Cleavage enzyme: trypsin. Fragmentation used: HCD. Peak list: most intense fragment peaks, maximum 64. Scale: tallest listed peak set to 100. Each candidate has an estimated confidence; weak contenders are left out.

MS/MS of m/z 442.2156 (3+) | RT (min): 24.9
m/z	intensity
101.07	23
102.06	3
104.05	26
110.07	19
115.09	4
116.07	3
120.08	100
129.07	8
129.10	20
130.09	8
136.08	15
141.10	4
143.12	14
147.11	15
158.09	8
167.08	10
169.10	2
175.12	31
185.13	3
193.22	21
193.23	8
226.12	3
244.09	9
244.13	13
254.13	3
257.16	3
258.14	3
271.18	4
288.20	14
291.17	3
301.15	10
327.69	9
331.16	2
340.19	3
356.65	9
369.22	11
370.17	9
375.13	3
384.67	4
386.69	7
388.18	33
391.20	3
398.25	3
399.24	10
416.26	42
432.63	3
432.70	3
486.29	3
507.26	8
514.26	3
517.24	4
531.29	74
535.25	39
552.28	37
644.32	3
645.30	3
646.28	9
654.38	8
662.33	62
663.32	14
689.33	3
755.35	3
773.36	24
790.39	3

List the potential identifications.
KDSGFQMN[Deamidated]QLR
Confidence in the match: 99%
Could also be: none in contention

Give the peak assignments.
m/z 120.08: immonium F
m/z 531.29: y4
m/z 662.33: y5
m/z 416.26: y3
m/z 535.25: b5
m/z 388.18: b4
m/z 175.12: y1
m/z 104.05: immonium M
m/z 773.36: y6-NH3
m/z 101.07: immonium Q
m/z 288.20: y2
m/z 663.32: b6
m/z 244.13: b2
m/z 399.24: y3-NH3
m/z 370.17: b4-H2O
m/z 646.28: b6-NH3
m/z 244.09: N[Deamidated]Q internal
m/z 158.09: y1-NH3
m/z 507.26: a5
m/z 517.24: b5-H2O
m/z 271.18: y2-NH3
m/z 645.30: b6-H2O
m/z 398.25: y3-H2O
m/z 375.13: QMN[Deamidated] internal
m/z 226.12: b2-H2O
m/z 514.26: y4-NH3
m/z 790.39: y6
m/z 331.16: b3

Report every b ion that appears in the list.
b2, b3, b4, b5 and b6.

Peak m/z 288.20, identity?
m/z 288.20 corresponds to y2, i.e. the last 2 residues (LR), charge 1+.